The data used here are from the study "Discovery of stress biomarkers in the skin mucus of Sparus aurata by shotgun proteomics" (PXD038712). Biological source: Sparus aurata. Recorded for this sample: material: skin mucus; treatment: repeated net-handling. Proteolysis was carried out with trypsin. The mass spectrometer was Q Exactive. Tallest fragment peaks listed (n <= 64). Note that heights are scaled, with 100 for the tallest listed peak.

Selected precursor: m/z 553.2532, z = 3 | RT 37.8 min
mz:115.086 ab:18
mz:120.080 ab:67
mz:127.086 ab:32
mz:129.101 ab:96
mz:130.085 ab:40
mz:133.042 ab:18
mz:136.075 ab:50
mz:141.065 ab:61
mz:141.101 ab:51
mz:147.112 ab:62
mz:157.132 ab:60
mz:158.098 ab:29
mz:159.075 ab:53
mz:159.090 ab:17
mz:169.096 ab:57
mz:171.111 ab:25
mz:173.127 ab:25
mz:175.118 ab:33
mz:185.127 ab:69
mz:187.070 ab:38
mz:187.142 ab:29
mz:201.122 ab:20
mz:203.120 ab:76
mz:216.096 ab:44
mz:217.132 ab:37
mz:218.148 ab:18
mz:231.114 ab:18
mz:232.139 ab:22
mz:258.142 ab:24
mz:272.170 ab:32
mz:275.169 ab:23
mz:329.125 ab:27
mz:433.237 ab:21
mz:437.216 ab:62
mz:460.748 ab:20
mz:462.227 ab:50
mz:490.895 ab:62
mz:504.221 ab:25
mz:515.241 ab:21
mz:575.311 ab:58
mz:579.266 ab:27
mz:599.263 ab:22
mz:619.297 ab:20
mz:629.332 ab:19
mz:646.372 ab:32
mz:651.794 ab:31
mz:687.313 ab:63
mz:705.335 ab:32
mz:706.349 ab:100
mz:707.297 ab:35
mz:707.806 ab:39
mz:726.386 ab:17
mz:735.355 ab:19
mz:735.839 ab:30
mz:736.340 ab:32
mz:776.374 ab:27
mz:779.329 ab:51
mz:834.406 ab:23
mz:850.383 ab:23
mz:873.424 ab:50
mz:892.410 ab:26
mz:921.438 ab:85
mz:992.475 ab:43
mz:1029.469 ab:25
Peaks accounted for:
- y(1), 147.11
- y(2), 218.15
- y(4), 433.24
- y(6), 619.30
- y(7), 779.33
- y(8), 892.41
- y(9), 1029.47
- y(9)^2, 515.24
- y(11)^2, 651.79
- y(12)^2, 687.31
- y(13)^2, 735.84
- y(13)^3, 490.90
- b(2), 187.07
- y(1)-18, 129.10
- y(1)-17, 130.09
- y(2)-17, 201.12
- a(2), 159.08
- int. PAC[Carbamidomethyl], 329.13
- int. PAC[Carbamidomethyl]IH, 579.27
- imm C(cam), 133.04
- y(13)^2 M+1, 736.34
Candidates, best first:
1. ADPAC[Carbamidomethyl]IHIC[Carbamidomethyl]GESQAK isolated at M+1: 0.90
Mods: carbamidomethylation on C5 and carbamidomethylation on C9; Molecular formula: C67H109N21O24S2; Calculated monoisotopic mass: 1655.7396 Da; Observed mass: 1656.738 Da (M+1 peak)
Probably co-isolated: IASQMITEGR [z=2] - y(1) 175.12, b(2) 185.13, y(2) 232.14, y(4) 462.23, y(5) 575.31, y(6) 706.35, y(7) 834.41, y(8) 921.44, y(9) 992.48